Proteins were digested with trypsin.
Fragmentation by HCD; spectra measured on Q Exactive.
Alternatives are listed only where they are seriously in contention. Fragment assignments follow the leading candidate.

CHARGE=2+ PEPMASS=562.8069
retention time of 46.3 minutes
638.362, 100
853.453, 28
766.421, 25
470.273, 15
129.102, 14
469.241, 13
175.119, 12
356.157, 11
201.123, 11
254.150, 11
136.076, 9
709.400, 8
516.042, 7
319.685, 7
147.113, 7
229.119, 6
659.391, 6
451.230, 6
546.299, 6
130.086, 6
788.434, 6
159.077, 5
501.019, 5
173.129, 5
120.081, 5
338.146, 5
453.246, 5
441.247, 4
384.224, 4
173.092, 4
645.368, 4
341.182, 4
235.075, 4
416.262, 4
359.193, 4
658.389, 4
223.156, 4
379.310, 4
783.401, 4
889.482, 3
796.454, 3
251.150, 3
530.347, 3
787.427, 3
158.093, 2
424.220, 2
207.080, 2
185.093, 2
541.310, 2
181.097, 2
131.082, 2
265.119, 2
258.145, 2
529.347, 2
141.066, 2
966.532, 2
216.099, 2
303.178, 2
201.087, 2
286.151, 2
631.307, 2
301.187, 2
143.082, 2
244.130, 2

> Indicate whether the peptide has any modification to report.
Negative.

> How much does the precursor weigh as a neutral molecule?
1123.599 Da, calculated as (m/z − 1.00728) × 2.

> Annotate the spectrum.
a(2) at 131.082; b(2)-H2O at 141.066; y(1)-NH3 at 158.093; b(2) at 159.077; int. LS-CO at 173.129; y(1) at 175.119; int. LS at 201.123; int. SGA at 216.099; b(3)-H2O at 254.150; int. LSG at 258.145; y(6)^2 at 319.685; b(4)-H2O at 341.182; b(4) at 359.193; y(4)-NH3 at 453.246; b(6)-H2O at 469.241; y(4) at 470.273; y(5) at 541.310; y(6) at 638.362; y(7) at 709.400; y(8) at 766.421; y(9) at 853.453; y(10) at 966.532

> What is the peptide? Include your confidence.
GTLSGAPAPPTR (prob. 99%)

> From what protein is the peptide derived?
Kinesin-like protein KIFC1 (KIFC1, Q9BW19), residues 358 to 369.

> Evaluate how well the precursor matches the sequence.
The computed m/z is 562.8066; the error is therefore +0.6 ppm.